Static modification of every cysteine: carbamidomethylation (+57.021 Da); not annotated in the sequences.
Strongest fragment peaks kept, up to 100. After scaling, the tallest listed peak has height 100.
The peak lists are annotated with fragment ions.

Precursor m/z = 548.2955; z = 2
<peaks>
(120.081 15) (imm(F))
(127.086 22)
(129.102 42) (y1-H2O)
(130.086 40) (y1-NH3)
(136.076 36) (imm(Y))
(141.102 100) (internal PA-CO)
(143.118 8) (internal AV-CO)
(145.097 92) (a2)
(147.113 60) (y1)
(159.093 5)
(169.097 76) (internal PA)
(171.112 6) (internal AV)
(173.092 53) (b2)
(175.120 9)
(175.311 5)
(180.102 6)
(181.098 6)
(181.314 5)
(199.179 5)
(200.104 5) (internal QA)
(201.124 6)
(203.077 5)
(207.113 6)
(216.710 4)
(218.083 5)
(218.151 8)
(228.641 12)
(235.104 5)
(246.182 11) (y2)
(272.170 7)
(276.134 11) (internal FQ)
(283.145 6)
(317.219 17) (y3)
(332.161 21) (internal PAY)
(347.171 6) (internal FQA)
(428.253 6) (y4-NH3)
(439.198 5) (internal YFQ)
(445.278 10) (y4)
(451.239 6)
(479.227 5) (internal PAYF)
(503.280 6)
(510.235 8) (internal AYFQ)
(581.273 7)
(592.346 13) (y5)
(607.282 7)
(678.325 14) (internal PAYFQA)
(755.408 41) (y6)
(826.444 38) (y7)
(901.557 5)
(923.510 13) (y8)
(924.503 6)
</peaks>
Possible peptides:
#1 ATPAYFQAVK [99%]
Elemental formula: C52H78N12O14
Calculated monoisotopic mass: 1094.5760 Da
Cleavages seen: 8 of 9
Observed mass: 1094.576 Da

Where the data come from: Enzyme: trypsin. Recorded with HCD fragmentation (instrument: Q Exactive HF).